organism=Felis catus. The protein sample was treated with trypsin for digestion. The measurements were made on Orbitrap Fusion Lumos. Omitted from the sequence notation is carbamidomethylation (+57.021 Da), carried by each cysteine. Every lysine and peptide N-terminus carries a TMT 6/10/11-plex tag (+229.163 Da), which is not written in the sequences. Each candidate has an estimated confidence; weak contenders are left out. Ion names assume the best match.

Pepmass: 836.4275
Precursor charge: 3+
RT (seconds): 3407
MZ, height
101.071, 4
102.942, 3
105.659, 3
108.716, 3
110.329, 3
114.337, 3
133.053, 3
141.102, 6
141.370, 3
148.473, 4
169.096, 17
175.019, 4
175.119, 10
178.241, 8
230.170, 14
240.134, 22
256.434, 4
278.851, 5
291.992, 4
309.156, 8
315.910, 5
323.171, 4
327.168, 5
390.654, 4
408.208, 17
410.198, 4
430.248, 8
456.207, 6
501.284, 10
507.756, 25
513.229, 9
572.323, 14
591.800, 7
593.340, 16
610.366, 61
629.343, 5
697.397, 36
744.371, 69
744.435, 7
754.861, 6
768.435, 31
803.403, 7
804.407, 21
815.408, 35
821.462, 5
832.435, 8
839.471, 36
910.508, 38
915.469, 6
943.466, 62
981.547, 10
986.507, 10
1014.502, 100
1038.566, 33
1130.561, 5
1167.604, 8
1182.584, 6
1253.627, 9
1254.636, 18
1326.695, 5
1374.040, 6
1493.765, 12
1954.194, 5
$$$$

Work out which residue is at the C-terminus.
The residue is arginine (R).

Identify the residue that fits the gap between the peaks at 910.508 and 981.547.
Delta = 71.039; match: alanine (A) (residue mass 71.037).

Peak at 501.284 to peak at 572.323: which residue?
The peaks are 71.039 apart, matching alanine (A) with residue mass 71.037.

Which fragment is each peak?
{"175.119": "y1+ +R", "610.366": "y5+", "697.397": "y6+ +S", "768.435": "y7+ +A", "839.471": "y8+ +A", "910.508": "y9+ +A", "981.547": "y10+ +A", "1038.566": "y11+ +G", "1167.604": "y12+ +E", "1254.636": "y13+ +S", "1493.765": "y16+ +PAA", "430.248": "b2+ +AE", "501.284": "b3+ +A", "572.323": "b4+ +A", "629.343": "b5+ +G", "744.371": "b6+ +D", "815.408": "b7+ +A", "943.466": "b8+ +Q", "1014.502": "b9+ +A", "1182.584": "b11+ +PA", "1253.627": "b12+ +A", "593.340": "y5-NH3+", "821.462": "y8-H2O+", "915.469": "a8+", "986.507": "a9+", "141.102": "int(AP-CO)", "169.096": "int(AP)", "240.134": "int(APA)", "323.171": "int(PPQ)", "327.168": "int(PAAS)", "456.207": "int(PAASE)", "513.229": "int(PAASEG)", "101.071": "imm Q", "230.170": "cleaved tag"}

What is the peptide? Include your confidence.
AEAAGDAQAPAASEGAAAASPPQLR (high)

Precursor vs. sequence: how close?
The error is -0.3 ppm, given a calculated m/z of 836.4278.